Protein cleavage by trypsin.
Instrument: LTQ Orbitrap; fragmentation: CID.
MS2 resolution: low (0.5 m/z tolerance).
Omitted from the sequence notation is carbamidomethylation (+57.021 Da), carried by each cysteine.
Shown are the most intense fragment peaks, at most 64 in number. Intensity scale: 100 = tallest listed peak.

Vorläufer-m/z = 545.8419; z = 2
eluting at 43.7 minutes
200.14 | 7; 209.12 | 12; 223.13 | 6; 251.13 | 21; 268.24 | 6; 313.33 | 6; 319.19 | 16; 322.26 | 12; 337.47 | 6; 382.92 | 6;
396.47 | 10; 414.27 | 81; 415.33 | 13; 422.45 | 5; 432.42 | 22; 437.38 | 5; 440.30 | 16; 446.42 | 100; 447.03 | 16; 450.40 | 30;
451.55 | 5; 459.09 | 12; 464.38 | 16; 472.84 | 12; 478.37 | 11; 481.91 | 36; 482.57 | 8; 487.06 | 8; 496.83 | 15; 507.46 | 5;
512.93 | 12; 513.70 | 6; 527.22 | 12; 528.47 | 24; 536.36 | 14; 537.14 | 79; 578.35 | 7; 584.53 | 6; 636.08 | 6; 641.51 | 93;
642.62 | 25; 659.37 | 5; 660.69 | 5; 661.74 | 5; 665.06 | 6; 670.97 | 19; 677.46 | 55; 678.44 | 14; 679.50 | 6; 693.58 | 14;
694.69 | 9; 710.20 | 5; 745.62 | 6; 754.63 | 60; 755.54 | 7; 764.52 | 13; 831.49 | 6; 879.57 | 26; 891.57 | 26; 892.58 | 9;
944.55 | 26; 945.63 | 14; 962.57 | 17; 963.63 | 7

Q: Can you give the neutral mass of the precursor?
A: 1089.669 Da, which is the difference m/z − 1.00728 multiplied by 2.

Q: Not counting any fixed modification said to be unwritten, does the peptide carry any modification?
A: No reportable modification.

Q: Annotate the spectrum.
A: {"200.14": "b2", "319.19": "b3-H2O", "414.27": "y4", "415.33": "y4 iso1", "422.45": "a4", "446.42": "y9^2", "450.40": "b4", "451.55": "b4 iso1", "481.91": "y10^2", "507.46": "b5", "537.14": "precursor-H2O^2", "578.35": "b6", "584.53": "y6", "641.51": "y7", "642.62": "y7 iso1", "659.37": "b7-H2O", "677.46": "b7", "678.44": "b7 iso1", "754.63": "y8", "755.54": "y8 iso1", "831.49": "b9", "891.57": "y9", "892.58": "y9 iso1", "944.55": "b10", "962.57": "y10", "963.63": "y10 iso1"}

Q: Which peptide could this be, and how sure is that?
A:
- KAHLGAVPGLK (0.99)